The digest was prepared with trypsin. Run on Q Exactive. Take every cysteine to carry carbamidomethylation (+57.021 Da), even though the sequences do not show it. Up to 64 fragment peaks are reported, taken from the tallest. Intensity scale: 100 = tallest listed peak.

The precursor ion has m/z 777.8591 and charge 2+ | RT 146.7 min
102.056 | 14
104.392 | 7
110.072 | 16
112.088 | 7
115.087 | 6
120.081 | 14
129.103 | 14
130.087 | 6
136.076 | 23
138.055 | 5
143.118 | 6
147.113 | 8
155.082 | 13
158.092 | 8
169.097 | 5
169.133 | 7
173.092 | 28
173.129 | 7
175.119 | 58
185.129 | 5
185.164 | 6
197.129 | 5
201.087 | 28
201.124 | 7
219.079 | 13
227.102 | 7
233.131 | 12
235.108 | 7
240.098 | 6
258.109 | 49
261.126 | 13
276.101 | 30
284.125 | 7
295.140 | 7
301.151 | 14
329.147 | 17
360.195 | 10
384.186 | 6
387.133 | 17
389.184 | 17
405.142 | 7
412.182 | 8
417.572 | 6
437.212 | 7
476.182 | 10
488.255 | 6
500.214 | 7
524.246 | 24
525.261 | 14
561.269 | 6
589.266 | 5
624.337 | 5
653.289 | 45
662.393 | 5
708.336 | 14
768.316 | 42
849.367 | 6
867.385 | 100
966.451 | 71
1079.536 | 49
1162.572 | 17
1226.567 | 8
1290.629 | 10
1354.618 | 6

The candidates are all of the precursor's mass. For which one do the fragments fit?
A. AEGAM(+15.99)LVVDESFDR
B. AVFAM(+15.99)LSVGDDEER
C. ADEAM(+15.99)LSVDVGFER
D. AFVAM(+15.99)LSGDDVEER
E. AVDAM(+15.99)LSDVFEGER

Choice A (AEGAM(+15.99)LVVDESFDR). Number of matched b and y ions: 14 for A, 1 for B, 1 for C, 1 for D and 1 for E.

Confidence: 99%
Labelled peaks: Imm-E at 102.056 | Imm-R-NH3 at 112.088 | Imm-F at 120.081 | y1-NH3 at 158.092 | a2 at 173.092 | y1 at 175.119 | b2 at 201.087 | AM(+15.99) internal at 219.079 | M(+15.99)L-CO internal at 233.131 | SF internal at 235.108 | b3-H2O at 240.098 | b3 at 258.109 | M(+15.99)L internal at 261.126 | GAM(+15.99) internal at 276.101 | a4 at 301.151 | b4 at 329.147 | M(+15.99)LV internal at 360.195 | GAM(+15.99)L internal at 389.184 | EGAM(+15.99) internal at 405.142 | b5-CH4SO at 412.182 | y3 at 437.212 | b5 at 476.182 | y4 at 524.246 | a6 at 561.269 | b6 at 589.266 | b7-CH4SO at 624.337 | y5 at 653.289 | y6 at 768.316 | y7-H2O at 849.367 | y7 at 867.385 | y8 at 966.451 | y9 at 1079.536 | y10-CH4SO at 1162.572 | y10 at 1226.567 | y12-CH4SO at 1290.629